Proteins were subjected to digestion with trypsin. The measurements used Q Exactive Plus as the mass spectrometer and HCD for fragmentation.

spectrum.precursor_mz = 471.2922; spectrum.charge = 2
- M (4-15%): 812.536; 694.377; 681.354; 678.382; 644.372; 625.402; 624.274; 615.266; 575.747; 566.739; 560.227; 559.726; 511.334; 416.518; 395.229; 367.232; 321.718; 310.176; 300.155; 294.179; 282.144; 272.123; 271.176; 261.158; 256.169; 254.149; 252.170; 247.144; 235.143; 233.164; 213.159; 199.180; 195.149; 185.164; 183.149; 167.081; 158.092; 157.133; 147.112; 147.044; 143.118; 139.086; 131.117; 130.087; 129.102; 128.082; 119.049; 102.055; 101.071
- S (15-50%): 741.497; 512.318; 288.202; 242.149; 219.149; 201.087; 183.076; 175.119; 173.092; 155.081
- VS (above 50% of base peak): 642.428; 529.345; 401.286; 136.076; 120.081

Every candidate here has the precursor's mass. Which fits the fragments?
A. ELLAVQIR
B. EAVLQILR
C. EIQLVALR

Answer: B

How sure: 99%
Fragment matches:
* 529.345 = y4
* 642.428 = y5
* 401.286 = y3
* 201.087 = b2
* 175.119 = y1
* 741.497 = y6
* 288.202 = y2
* 173.092 = a2
* 512.318 = y4-NH3
* 242.149 = internal-LQ
* 183.076 = b2-H2O
* 282.144 = b3-H2O
* 185.164 = internal-VL-CO
* 300.155 = b3
* 102.055 = a1
* 395.229 = b4-H2O
* 511.334 = y4-H2O
* 213.159 = internal-VL
* 271.176 = y2-NH3
* 321.718 = y5²⁺
* 101.071 = immonium Q
* 812.536 = y7
* 158.092 = y1-NH3
* 625.402 = y5-NH3